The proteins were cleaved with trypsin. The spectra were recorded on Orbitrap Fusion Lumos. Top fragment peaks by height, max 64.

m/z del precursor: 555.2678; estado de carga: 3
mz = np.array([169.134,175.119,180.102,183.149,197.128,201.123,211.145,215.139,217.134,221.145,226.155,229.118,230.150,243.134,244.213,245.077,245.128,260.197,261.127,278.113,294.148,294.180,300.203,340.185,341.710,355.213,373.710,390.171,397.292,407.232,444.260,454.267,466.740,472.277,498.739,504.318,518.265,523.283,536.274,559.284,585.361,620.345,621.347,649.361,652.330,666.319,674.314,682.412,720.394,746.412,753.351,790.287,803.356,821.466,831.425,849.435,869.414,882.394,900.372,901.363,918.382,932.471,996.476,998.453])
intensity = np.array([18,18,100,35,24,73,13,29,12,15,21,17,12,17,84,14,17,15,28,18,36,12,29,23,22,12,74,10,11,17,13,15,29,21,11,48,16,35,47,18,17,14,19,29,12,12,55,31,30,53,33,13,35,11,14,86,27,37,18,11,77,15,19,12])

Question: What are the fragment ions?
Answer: 294.148 y2; 407.232 y3; 536.274 y4; 649.361 y5; 746.412 y6; 373.710 y6^2+; 226.155 b2; 444.260 b4; 559.284 b5; 674.314 b6; 803.356 b7; 918.382 b8; 230.150 y2-CH4SO; 472.277 y4-CH4SO; 518.265 y4-H2O; 585.361 y5-CH4SO; 682.412 y6-CH4SO; 341.710 y6-CH4SO^2+; 355.213 b3-H2O; 900.372 b8-H2O; 901.363 b8-NH3; 340.185 int(PIE); 390.171 int(EIM(+15.99))

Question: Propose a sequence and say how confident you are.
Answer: KPFADDEDPIEIM(+15.99)K
Conf.: 99%
Next best: none in contention

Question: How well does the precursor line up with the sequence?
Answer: The mass error is +0.3 ppm, as the calculated m/z is 555.2676.

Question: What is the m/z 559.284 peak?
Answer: m/z 559.284 is labelled b5, which refers to the first 5 residues (KPFAD), charge 1+.

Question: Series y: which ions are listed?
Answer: y2, y3, y4, y5 and y6.